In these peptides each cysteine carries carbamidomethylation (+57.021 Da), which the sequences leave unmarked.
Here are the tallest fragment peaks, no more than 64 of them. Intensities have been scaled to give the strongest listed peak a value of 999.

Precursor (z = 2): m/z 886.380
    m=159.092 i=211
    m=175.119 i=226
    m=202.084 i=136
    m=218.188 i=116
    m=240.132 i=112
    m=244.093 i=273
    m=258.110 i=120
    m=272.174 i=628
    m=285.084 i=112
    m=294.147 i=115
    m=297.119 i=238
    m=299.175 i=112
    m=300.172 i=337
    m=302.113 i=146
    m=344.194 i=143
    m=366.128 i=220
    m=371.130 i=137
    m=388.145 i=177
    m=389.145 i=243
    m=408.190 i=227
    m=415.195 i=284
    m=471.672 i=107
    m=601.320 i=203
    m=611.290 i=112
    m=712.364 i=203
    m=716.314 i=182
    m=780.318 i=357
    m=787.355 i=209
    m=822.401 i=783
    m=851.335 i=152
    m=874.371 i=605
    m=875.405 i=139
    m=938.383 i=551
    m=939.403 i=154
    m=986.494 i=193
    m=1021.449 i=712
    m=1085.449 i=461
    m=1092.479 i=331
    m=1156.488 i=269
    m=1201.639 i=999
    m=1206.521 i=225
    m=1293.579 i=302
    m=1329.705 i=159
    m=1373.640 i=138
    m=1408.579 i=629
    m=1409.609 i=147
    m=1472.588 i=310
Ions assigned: y(1)+ (175.119), y(2)+ (272.174), y(6)+ (780.318), y(7)+ (851.335), y(8)+ (938.383), y(9)+ (1085.449), y(10)+ (1156.488), y(13)+ (1472.588), b(2)+ (300.172), b(3)+ (415.195), y(6)-CH4SO+ (716.314), y(7)-CH4SO+ (787.355), y(9)-CH4SO+ (1021.449), internal-DSNA (388.145), internal-WDS (389.145), imm. W (159.092)
Match: IWDSNAFSACSNM(ox)PR [firm]
Elemental formula: C74H110N22O25S2 | Matched intensity: 41%

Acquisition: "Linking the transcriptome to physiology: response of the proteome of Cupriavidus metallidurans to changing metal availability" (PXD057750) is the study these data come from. The sample was taken from Cupriavidus metallidurans CH34. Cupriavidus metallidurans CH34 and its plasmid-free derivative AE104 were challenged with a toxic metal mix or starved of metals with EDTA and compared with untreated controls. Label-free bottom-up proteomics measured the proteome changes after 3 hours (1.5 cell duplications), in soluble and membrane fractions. Proteins were cut into peptides with trypsin. The measurements used Orbitrap Exploris 480 as the mass spectrometer and HCD for fragmentation.